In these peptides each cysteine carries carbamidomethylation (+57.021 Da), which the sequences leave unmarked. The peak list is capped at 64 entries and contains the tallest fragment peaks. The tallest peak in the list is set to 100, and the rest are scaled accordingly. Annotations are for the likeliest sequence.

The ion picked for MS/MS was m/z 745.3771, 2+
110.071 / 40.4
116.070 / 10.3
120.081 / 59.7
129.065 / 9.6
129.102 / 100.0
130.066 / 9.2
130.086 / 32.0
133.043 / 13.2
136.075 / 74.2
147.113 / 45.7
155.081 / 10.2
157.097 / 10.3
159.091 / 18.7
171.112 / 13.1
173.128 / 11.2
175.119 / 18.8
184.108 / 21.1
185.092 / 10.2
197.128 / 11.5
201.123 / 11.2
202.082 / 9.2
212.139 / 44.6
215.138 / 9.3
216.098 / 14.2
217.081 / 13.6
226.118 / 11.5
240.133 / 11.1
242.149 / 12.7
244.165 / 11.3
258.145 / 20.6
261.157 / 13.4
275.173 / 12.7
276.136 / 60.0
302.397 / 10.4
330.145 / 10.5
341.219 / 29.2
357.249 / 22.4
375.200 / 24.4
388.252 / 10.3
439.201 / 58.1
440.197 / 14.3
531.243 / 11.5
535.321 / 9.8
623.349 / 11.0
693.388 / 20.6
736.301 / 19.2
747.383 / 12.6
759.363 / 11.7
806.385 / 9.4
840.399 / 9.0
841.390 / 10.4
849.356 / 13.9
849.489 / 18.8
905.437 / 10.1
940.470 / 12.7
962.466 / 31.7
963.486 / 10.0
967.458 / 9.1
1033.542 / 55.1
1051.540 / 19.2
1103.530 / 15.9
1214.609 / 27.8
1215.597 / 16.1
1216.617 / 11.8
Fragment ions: 147.113 -> y1, 275.173 -> y2, 388.252 -> y3, 535.321 -> y4, 693.388 -> y6, 849.489 -> y8, 1051.540 -> y9, 1214.609 -> y10, 276.136 -> b2, 439.201 -> b3, 1215.597 -> b10, 129.102 -> y1-H2O, 130.086 -> y1-NH3, 258.145 -> y2-NH3, 1033.542 -> y9-H2O, 212.139 -> b2-CH4SO, 375.200 -> b3-CH4SO, 157.097 -> internal-GV, 171.112 -> internal-VA, 242.149 -> internal-LQ, 261.157 -> internal-FL, 120.081 -> imm(F), 136.075 -> imm(Y), 159.091 -> imm(W)
Match: M(ox)KYW(ox)GVASFLQK (prob. 90%)
Molecular formula: C70H104N16O18S
Calculated monoisotopic mass: 1488.7435 Da
Explained intensity: 58%
From protein: Retinol-binding protein 4 (RBP4, P02753)
Position in protein: 106-117
Organism: Homo sapiens

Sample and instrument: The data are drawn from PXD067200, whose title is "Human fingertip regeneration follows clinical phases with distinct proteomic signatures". Taxon: Homo sapiens. The sample: material: wound fluid; clinical group: fingertip amputation wound; treatment: silicone finger cap. Digested with trypsin. Instrument of acquisition: Q Exactive HF.